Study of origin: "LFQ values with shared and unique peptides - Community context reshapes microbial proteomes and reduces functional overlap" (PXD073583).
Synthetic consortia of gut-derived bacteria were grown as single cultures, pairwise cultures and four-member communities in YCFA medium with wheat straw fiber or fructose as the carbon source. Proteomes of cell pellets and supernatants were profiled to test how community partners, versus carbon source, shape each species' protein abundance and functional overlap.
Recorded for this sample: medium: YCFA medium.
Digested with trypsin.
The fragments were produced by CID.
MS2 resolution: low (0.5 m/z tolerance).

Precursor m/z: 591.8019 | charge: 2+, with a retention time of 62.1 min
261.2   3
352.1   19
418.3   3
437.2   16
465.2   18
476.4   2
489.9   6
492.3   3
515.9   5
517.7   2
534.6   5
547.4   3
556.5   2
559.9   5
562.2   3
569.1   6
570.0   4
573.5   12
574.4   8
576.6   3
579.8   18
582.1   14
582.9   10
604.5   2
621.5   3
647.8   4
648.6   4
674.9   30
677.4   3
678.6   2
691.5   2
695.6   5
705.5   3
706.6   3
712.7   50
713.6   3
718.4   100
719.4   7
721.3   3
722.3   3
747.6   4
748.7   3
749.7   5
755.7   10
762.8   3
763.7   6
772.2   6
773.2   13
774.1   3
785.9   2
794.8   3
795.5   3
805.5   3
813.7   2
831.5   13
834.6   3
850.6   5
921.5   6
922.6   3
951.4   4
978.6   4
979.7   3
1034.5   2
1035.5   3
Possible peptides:
  FGM(+15.99)IPEFLGR (98%)
Mods: oxidation on M3
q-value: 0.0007
Observed mass: 1181.589 Da
Fragment matches: 352.1 [b3+], 437.2 [a4+], 465.2 [b4+], 492.3 [y4+], 562.2 [b5+], 718.4 [y6+], 719.4 [y6+ 13C], 831.5 [y7+], 951.4 [b8+], 978.6 [y8+], 1035.5 [y9+]